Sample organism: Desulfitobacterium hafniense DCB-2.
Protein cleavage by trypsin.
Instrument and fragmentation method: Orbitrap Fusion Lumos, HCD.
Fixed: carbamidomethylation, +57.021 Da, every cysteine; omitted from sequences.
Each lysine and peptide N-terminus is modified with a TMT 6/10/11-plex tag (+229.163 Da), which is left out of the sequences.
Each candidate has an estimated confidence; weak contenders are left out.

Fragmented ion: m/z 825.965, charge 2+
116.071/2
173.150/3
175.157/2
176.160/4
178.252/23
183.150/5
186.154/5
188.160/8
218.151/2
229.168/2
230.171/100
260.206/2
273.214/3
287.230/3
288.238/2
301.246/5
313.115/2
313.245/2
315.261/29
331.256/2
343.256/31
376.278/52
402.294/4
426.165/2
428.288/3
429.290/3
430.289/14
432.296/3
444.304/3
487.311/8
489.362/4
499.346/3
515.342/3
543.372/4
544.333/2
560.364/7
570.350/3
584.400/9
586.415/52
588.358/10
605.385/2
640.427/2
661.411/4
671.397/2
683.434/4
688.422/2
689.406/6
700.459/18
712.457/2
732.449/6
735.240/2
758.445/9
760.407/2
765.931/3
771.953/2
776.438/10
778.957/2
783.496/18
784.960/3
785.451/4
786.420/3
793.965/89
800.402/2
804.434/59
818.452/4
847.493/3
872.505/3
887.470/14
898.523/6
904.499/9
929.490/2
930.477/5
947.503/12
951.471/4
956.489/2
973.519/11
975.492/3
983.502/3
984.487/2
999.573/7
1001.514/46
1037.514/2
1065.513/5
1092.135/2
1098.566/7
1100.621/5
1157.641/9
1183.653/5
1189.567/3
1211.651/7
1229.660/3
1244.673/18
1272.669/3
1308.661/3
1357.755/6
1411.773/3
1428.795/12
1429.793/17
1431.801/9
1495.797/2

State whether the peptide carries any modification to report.
The answer is yes: oxidation on M7.

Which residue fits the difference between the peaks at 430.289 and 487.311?
The distance between the peaks is 57.022, which fits the residue mass of glycine (G), 57.021.

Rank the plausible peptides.
ISGTTDM(+15.99)NPIK
Conf.: secure, 99%

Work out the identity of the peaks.
230.171 (intact tag), 793.965 (precursor-CH4SO++), 804.434 (b6), 376.278 (y1), 586.415 (y3), 1001.514 (b8-CH4SO), 343.256 (b1), 315.261 (a1), 1244.673 (y10-CH4SO), 700.459 (y4), 783.496 (y5-CH4SO), 887.470 (b7-CH4SO), 430.289 (b2), 588.358 (b4), 776.438 (a6), 1157.641 (y9-CH4SO), 487.311 (b3), 560.364 (a4), 999.573 (y7-CH4SO), 1098.566 (b9-CH4SO), 1211.651 (b10-CH4SO), 689.406 (b5), 898.523 (y6-CH4SO), 1065.513 (b8), 1100.621 (y8-CH4SO), 402.294 (a2), 661.411 (a5), 489.362 (y2), 951.471 (b7), 683.434 (y4-NH3), 847.493 (y5), 570.350 (b4-H2O), 786.420 (b6-H2O), 1308.661 (y10), 671.397 (b5-H2O), 1037.514 (a8)

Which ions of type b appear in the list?
b1, b2, b3, b4, b5, b6, b7 and b8.

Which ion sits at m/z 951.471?
The peak at m/z 951.471 comes from b7, that is, the first 7 residues (ISGTTDM), charge 1+.